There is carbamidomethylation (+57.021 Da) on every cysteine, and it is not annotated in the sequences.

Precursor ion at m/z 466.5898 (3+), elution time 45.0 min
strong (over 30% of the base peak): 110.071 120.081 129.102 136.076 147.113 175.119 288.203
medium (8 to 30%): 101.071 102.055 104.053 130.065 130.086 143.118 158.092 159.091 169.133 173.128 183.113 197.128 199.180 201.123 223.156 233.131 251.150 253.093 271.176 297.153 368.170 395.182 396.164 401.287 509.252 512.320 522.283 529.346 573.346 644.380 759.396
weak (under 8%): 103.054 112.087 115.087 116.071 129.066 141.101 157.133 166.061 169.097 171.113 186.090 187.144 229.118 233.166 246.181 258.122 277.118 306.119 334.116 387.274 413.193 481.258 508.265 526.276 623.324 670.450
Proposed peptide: QFHLIDDQLLR - confident
Elemental formula: C63H100N18O18
Calculated monoisotopic mass: 1396.7463 Da
Observed mass: 1396.748 Da
Fragment annotation: {"y(1)": 175.119, "y(2)": 288.203, "y(3)": 401.287, "y(4)": 529.346, "y(6)": 759.396, "b(3)": 413.193, "b(4)": 526.276, "y(1)-NH3": 158.092, "y(2)-NH3": 271.176, "y(4)-NH3": 512.320, "b(2)-H2O": 258.122, "b(3)-H2O": 395.182, "b(3)-NH3": 396.164, "b(4)-H2O": 508.265, "b(4)-NH3": 509.252, "a(1)": 101.071, "internal ID-CO": 201.123, "internal HL-CO": 223.156, "internal ID": 229.118, "internal HL": 251.150, "H immonium": 110.071, "R-NH3 immonium": 112.087, "F immonium": 120.081}

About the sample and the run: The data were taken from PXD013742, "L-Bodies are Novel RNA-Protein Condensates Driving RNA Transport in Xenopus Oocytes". The specimen is from Xenopus laevis. Recorded for this sample: material: oocyte lysate, cross-linked, size-exclusion void-volume fractions; time: stage II oocyte. The digesting enzyme was trypsin. Note that the instrument was Q Exactive.